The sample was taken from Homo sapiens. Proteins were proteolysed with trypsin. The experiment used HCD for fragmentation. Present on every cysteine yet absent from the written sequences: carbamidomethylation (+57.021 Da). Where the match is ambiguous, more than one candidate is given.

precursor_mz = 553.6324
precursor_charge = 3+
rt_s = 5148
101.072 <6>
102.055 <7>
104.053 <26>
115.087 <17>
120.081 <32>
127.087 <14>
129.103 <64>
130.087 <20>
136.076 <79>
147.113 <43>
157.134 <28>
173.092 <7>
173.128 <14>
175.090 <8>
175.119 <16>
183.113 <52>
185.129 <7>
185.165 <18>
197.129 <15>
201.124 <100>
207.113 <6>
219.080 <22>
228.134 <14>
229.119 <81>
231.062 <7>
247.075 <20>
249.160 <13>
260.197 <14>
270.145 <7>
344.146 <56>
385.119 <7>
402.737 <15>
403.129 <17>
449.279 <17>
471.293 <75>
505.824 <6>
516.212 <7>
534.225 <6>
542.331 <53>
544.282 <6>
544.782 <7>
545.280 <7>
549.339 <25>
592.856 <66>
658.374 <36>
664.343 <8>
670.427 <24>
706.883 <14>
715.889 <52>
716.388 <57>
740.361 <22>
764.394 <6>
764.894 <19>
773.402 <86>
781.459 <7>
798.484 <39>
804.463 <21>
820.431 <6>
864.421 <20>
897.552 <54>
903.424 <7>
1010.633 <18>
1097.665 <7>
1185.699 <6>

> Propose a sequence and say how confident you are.
LDDMSSIVQKAPNLK
Est. probability: 99%

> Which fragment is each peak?
201.124 is a2, 773.402 is y14++, 229.119 is b2, 471.293 is y4, 592.856 is y11++, 129.103 is y1-H2O, 716.388 is y13++ M+1, 344.146 is b3, 897.552 is y8, 542.331 is y5, 715.889 is y13++, 147.113 is y1, 798.484 is y7, 658.374 is y12++, 104.053 is immonium M, 549.339 is y10++, 670.427 is y6, 219.080 is int MS, 130.087 is y1-NH3, 247.075 is int DM, 764.894 is y14-NH3++, 1010.633 is y9, 449.279 is y8++, 260.197 is y2, 228.134 is int VQ, 706.883 is y13-H2O++, 231.062 is int DD, 781.459 is y7-NH3, 1097.665 is y10, 764.394 is y14-H2O++, 101.072 is immonium Q, 505.824 is y9++

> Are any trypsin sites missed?
Missed cleavages: 1; C-terminal to K10.

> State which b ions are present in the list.
b2 and b3.

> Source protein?
Nuclear RNA export factor 1 (NXF1, Q9UBU9), residues 280 to 294.